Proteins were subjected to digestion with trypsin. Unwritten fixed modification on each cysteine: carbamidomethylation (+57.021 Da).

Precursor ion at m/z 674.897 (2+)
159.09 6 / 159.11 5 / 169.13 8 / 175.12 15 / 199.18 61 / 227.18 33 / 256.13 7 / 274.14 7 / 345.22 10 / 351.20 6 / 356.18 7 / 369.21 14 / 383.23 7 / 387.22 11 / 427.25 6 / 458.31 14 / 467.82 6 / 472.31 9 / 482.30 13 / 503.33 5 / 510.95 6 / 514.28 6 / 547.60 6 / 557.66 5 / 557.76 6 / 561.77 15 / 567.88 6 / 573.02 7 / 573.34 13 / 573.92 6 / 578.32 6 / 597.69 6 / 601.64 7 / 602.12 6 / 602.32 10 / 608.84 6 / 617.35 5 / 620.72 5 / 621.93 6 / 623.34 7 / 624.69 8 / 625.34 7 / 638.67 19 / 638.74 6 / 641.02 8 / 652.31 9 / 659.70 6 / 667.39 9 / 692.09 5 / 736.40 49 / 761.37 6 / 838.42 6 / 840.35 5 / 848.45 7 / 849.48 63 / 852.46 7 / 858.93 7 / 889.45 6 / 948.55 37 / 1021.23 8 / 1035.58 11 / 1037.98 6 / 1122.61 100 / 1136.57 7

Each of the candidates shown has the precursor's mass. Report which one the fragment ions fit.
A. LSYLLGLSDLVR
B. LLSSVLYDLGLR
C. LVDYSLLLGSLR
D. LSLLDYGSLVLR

B, i.e. LLSSVLYDLGLR.

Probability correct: 0.99
Interpreted peaks: 175.12 (y1), 345.22 (y3), 458.31 (y4), 573.34 (y5), 736.40 (y6), 849.48 (y7), 948.55 (y8), 1035.58 (y9), 1122.61 (y10), 227.18 (b2), 383.23 (b4-H2O), 482.30 (b5-H2O), 199.18 (a2), 256.13 (int SSV-H2O), 274.14 (int SSV), 387.22 (int LSSV)